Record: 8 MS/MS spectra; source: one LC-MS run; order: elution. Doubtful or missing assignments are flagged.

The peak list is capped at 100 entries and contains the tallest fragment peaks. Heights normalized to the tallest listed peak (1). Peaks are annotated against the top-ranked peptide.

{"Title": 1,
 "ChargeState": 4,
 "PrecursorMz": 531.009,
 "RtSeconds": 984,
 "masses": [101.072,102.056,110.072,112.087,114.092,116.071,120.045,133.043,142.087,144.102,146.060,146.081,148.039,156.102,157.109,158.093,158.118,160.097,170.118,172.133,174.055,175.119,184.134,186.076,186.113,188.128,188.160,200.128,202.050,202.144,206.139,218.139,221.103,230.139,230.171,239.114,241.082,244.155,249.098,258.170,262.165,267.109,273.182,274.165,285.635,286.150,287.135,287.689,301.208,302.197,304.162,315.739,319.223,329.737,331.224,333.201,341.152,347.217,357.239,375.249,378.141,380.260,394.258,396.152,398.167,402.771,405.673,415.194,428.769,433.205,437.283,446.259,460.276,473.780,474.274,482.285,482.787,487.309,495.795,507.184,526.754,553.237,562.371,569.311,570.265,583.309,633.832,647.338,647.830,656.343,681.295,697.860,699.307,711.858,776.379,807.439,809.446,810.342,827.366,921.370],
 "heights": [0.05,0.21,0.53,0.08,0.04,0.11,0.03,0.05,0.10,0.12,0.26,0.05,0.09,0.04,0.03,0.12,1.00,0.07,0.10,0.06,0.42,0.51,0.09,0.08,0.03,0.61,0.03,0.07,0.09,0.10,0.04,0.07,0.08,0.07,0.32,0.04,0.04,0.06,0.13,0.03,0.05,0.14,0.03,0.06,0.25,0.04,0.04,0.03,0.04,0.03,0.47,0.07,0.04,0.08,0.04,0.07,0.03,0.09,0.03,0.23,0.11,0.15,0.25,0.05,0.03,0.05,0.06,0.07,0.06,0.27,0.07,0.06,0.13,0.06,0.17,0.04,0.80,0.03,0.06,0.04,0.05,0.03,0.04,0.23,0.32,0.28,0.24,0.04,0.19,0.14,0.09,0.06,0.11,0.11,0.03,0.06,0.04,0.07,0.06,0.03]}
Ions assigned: 101.072 immonium Q | 102.056 immonium E | 110.072 immonium H | 112.087 immonium R-NH3 | 133.043 immonium C(cam) | 157.109 y1-H2O | 158.093 y1-NH3 | 175.119 y1 | 230.171 cleaved tag | 285.635 y4^2 | 286.150 y2-H2O | 287.135 y2-NH3 | 301.208 b1 | 304.162 y2 | 329.737 b2^2 | 341.152 y5-H2O^2 | 378.141 int(EHE-H2O) | 394.258 b3^2 | 396.152 int(EHE) | 405.673 y6-NH3^2 | 415.194 y3-H2O | 433.205 y3 | 474.274 b4^2 | 526.754 prec-NH3^4 | 553.237 y4-NH3 | 570.265 y4 | 583.309 b5^2 | 647.338 int(K(+229.16)EC(+57.02)) | 647.830 b6^2 | 681.295 y5-H2O | 699.307 y5 | 711.858 b7^2 | 776.379 b8^2 | 810.342 y6-NH3 | 827.366 y6
Call: (+229.16)-AK(+229.16)EC(+57.02)W(+31.99)EQEHEER [0.90]

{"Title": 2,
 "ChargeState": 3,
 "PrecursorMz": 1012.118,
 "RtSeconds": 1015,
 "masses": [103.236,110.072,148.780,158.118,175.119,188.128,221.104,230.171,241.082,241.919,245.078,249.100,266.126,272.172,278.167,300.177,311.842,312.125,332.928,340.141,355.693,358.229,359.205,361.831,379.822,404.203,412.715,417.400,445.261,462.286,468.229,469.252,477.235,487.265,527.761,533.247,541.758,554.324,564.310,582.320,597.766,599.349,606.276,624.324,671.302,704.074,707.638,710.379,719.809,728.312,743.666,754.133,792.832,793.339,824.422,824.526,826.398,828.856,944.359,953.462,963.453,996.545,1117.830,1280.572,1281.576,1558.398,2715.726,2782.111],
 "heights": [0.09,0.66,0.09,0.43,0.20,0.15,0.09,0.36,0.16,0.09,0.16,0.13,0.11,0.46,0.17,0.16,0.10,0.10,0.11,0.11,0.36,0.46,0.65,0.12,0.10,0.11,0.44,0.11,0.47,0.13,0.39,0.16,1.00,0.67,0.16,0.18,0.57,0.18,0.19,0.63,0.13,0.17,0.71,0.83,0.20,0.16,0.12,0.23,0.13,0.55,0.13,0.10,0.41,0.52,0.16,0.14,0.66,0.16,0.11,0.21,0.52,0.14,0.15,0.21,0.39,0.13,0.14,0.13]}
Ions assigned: 110.072 immonium H | 175.119 y1 | 230.171 cleaved tag | 245.078 int(ED) | 266.126 int(HQ) | 272.172 y2 | 340.141 int(HW(+15.99)) | 355.693 b4^2 | 358.229 b1 | 359.205 y3 | 404.203 b5-NH3^2 | 412.715 b5^2 | 445.261 b2 | 468.229 b6-H2O^2 | 469.252 y4-H2O | 477.235 b6^2 | 487.265 y4 | 533.247 b7-NH3^2 | 541.758 b7^2 | 554.324 a3 | 564.310 b3-H2O | 582.320 b3 | 597.766 b8-NH3^2 | 606.276 b8^2 | 624.324 y5 | 710.379 b4 | 719.809 b10-NH3^2 | 728.312 b10^2 | 792.832 b11^2 | 793.339 b11^2+i | 824.422 b5 | 826.398 y6 | 953.462 b6 | 963.453 y7 | 1280.572 y10
Call: (+229.16)-QSHQNEEEEDEAVSTEHW(+15.99)HQSPR [0.75] or something unlisted [0.25]

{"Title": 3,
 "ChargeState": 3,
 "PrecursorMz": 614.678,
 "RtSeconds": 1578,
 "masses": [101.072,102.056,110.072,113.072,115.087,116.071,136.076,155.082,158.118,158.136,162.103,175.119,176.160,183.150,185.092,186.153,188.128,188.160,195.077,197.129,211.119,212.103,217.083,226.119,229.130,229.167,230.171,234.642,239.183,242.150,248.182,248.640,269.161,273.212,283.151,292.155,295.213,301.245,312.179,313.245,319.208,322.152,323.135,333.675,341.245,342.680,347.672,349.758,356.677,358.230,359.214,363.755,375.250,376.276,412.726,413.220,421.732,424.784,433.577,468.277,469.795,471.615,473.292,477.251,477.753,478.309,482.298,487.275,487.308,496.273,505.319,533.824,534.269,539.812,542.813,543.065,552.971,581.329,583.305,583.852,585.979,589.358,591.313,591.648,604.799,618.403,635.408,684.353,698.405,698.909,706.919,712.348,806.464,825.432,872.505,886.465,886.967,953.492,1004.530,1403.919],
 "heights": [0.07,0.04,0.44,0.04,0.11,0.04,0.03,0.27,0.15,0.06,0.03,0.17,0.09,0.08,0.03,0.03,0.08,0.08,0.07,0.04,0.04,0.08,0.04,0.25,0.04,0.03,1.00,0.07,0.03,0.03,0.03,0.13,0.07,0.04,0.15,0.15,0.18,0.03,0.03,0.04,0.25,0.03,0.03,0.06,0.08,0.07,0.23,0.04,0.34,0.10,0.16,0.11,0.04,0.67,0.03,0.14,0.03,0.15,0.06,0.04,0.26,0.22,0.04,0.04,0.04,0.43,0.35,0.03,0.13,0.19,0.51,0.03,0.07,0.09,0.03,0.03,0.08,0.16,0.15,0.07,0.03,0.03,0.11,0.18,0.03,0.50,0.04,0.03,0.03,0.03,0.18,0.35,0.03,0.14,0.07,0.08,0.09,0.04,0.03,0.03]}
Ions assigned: 101.072 immonium Q | 102.056 immonium E | 110.072 immonium H | 230.171 cleaved tag | 248.640 b2^2 | 283.151 b3-H2O^2 | 292.155 b3^2 | 347.672 b4-H2O^2 | 356.677 b4^2 | 359.214 b1 | 376.276 y1 | 413.220 b5^2 | 468.277 a2 | 477.251 b6^2 | 477.753 b6^2+i | 487.308 y2-H2O | 496.273 b2 | 505.319 y2 | 583.305 b3 | 618.403 y3 | 684.353 a4 | 712.348 b4 | 825.432 b5 | 872.505 y5-NH3 | 953.492 b6
Call: (+229.16)-EHSELQN(+0.98)RLEK(+229.16) [0.90]

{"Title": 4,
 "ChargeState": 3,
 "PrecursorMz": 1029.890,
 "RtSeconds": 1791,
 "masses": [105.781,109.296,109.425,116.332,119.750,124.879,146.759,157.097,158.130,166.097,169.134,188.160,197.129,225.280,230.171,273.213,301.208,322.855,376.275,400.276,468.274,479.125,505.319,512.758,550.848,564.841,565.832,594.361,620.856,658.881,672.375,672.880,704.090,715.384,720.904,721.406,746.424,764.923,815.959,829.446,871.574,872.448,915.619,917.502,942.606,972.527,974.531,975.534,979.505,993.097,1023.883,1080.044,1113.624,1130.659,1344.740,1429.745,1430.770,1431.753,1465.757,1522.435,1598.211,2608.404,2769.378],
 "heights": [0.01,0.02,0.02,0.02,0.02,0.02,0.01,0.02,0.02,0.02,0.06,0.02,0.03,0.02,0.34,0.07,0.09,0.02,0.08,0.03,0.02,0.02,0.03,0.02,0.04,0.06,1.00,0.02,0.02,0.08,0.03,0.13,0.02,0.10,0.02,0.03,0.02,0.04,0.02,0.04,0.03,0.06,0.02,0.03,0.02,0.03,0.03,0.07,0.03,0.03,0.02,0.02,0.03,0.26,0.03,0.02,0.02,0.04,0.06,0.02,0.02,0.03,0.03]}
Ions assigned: 169.134 int(PV-CO) | 197.129 int(PV) | 230.171 cleaved tag | 273.213 a1 | 301.208 b1 | 376.275 y1 | 400.276 b2 | 505.319 y2 | 564.841 b7^2 | 565.832 y7^2 | 672.880 b9^2 | 715.384 y10^2 | 721.406 b10^2 | 764.923 b11^2 | 829.446 b12^2 | 871.574 b4 | 917.502 y5-NH3 | 942.606 b5 | 1023.883 prec-NH3^3 | 1113.624 y7-NH3 | 1130.659 y7 | 1344.740 b9 | 2769.378 y21-NH3
Call: (+229.16)-AVNK(+229.16)AGESEPSEPSDPVLC(+57.02)REK(+229.16) picked at isotope +1 [0.99]

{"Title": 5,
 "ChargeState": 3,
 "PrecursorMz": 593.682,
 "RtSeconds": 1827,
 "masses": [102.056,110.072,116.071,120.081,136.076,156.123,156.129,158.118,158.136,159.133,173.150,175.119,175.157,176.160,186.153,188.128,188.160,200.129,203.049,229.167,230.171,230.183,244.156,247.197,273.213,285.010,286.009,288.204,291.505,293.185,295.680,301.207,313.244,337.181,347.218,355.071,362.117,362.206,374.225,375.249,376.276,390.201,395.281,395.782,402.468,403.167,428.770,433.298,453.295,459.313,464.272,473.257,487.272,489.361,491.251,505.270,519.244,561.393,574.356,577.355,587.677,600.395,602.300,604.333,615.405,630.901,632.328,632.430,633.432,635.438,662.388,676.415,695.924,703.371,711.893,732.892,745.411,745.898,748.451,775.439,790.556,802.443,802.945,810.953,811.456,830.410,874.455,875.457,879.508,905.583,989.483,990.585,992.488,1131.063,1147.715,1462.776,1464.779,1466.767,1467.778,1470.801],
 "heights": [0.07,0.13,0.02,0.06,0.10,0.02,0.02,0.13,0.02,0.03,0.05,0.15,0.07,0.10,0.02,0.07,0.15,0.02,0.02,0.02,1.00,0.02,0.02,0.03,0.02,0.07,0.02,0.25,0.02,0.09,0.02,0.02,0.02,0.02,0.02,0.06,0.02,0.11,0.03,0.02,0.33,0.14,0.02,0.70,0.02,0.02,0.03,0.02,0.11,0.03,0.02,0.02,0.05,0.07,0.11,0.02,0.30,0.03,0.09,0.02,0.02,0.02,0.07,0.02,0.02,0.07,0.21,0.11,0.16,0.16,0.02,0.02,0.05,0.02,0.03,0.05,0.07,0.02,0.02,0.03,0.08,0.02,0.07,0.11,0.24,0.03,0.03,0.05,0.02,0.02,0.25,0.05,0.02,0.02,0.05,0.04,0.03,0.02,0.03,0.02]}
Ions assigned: 102.056 immonium E | 230.171 cleaved tag | 362.206 a1 | 376.276 y1 | 390.201 b1 | 395.782 y3^2 | 453.295 y4^2 | 491.251 a2 | 519.244 b2 | 574.356 y6^2 | 587.677 prec-H2O^3 | 604.333 a3 | 630.901 y7^2 | 632.328 b3 | 745.411 b4 | 790.556 y3 | 874.455 b5 | 905.583 y4 | 989.483 b6 | 1147.715 y6
Call: (+229.16)-C(+57.02)EIIEDGK(+229.16)K(+229.16) [0.99]

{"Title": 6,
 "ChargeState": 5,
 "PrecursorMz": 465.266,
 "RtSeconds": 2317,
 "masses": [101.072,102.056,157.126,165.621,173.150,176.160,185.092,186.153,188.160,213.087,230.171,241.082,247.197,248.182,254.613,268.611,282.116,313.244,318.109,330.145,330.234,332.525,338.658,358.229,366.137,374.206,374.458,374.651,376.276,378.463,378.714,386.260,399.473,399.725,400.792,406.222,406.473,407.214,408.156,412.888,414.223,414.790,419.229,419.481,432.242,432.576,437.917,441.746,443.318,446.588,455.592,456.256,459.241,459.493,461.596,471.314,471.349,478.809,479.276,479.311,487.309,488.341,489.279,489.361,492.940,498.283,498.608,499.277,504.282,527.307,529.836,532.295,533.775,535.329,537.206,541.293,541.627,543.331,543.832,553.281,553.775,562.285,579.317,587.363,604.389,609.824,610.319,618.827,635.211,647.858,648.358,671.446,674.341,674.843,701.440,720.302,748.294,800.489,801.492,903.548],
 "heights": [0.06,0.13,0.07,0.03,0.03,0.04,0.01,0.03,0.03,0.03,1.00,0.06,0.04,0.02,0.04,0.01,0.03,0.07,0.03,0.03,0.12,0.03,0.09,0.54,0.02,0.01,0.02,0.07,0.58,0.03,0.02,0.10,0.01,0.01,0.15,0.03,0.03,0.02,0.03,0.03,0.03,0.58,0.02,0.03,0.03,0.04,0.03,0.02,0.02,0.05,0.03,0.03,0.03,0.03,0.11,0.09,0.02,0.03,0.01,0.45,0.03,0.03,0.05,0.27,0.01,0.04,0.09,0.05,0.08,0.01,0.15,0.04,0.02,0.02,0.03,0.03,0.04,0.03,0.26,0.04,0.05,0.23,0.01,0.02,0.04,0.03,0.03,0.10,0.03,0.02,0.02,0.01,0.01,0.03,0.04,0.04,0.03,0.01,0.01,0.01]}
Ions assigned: none
Call: no confident match

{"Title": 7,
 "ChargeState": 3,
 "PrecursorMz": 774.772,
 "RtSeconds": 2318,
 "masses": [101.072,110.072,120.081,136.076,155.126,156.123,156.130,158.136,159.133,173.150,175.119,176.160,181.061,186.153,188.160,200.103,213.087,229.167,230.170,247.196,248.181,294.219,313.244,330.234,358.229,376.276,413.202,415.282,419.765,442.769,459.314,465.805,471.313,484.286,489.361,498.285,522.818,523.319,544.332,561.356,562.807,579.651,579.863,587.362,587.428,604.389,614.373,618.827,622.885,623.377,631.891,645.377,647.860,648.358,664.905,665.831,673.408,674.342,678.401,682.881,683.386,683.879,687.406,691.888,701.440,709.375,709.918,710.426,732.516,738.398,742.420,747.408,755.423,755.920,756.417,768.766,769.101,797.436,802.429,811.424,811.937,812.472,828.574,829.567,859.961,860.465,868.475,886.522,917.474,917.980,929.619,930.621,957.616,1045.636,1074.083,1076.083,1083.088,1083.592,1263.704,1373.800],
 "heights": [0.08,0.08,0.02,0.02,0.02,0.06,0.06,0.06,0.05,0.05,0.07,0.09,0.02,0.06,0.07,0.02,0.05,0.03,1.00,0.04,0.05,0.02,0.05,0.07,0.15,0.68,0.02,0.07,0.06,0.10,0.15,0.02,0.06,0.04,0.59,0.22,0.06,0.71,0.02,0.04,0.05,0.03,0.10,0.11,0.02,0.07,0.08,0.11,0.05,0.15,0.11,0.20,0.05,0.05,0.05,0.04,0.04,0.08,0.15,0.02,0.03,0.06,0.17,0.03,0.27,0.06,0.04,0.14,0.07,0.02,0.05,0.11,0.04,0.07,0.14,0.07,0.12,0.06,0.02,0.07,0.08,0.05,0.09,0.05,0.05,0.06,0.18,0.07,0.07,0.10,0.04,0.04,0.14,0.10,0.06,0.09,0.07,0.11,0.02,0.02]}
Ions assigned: 101.072 immonium Q | 230.170 cleaved tag | 330.234 a1 | 358.229 b1 | 376.276 y1 | 471.313 b2 | 489.361 y2 | 498.285 b4^2 | 562.807 b5^2 | 587.362 y3-NH3 | 604.389 y3 | 647.860 b7^2 | 648.358 b7^2+i | 701.440 y4 | 738.398 b9-H2O^2 | 747.408 b9^2 | 768.766 prec-H2O^3 | 769.101 prec-NH3^3 | 802.429 b10-H2O^2 | 812.472 y5-NH3 | 828.574 b3 | 859.961 b11^2 | 860.465 b11^2+i | 917.474 b12^2 | 917.980 y12-NH3^2
Call: (+229.16)-QLK(+229.16)EELGAQQPDLK(+229.16) plus a calcium ion in place of two protons (+37.947 Da), site not determined [0.90]

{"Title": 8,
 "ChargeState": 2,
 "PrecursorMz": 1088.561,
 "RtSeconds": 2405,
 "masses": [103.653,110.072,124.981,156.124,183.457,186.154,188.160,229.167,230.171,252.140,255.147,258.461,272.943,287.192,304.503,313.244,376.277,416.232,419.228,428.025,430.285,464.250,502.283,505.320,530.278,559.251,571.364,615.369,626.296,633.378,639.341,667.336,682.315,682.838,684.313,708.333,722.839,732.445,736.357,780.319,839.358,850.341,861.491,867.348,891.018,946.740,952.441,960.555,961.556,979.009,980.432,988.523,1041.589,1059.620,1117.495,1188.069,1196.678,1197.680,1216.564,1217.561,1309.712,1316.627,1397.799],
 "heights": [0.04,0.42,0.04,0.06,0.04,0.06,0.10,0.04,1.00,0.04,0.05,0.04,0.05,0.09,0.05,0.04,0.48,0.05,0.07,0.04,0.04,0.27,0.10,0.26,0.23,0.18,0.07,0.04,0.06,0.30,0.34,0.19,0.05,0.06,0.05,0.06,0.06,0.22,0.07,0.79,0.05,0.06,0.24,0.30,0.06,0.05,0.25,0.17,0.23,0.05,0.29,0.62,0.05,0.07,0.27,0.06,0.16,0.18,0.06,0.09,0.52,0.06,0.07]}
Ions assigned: 110.072 immonium H | 230.171 cleaved tag | 287.192 b1 | 376.277 y1 | 419.228 a2 | 505.320 y2 | 559.251 b7^2 | 615.369 y3-H2O | 633.378 y3 | 722.839 b10^2 | 732.445 y4 | 780.319 b4 | 839.358 a5 | 861.491 y5 | 867.348 b5 | 952.441 a6 | 960.555 y6 | 980.432 b6 | 1059.620 y7 | 1117.495 b7 | 1196.678 y8 | 1197.680 y8+i | 1216.564 b8
Call: (+229.16)-GC(+57.02)W(+31.99)DSIHVVEVQEK(+229.16) [0.90]

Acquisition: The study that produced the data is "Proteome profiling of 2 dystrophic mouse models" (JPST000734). Organism: Mus musculus. Sample conditions: strain: C57BL/6 background; material: tibialis anterior muscle; health: mixed: healthy and Duchenne muscular dystrophy models; time: 80 weeks of age; multiplexed genotypes: wild type, mdx, mdx52 (3 mice each); fraction: IEF fraction 62. Digestion enzyme: trypsin. Peptides were fragmented with HCD and the spectra were recorded on Q Exactive.